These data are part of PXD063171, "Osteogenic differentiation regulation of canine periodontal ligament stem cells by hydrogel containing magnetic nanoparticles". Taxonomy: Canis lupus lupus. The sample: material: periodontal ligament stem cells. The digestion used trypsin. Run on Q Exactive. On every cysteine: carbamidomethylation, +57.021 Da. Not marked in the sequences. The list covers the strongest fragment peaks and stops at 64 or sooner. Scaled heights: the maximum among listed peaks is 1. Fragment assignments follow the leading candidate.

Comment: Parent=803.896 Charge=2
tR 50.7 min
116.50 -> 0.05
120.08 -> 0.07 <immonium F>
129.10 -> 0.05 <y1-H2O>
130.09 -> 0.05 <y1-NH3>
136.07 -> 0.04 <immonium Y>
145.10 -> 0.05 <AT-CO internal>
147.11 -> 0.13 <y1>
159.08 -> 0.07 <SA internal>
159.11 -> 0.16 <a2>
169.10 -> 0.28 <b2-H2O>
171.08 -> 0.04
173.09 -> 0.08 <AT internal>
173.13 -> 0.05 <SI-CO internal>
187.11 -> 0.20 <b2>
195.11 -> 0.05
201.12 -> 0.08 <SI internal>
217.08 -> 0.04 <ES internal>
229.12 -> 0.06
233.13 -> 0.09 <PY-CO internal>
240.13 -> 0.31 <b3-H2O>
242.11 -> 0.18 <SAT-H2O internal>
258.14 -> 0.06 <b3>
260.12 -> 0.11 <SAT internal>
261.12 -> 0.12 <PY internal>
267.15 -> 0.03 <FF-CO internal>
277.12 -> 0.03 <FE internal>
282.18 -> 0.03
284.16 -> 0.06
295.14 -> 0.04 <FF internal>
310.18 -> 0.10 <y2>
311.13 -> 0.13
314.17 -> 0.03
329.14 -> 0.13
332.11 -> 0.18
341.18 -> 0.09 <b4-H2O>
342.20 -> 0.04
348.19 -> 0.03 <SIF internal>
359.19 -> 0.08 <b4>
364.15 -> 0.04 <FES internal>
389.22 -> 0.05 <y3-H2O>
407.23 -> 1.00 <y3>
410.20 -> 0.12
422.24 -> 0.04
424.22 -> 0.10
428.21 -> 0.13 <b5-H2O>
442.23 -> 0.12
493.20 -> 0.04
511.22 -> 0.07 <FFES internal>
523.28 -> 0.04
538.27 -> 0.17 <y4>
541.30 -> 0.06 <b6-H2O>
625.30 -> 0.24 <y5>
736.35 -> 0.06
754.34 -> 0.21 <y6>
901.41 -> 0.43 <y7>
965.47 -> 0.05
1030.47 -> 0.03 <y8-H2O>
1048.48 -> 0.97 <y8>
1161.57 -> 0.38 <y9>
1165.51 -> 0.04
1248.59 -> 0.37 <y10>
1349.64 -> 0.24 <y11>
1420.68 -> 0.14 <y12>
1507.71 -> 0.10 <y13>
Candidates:
1) VSATSIFFESMPYK, probability 0.99
Mods: none
Explained intensity: 84%
Bonds covered: 13 of 13
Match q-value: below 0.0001
Precursor neutral mass: 1605.777 Da
Residues whose order the peaks leave open: none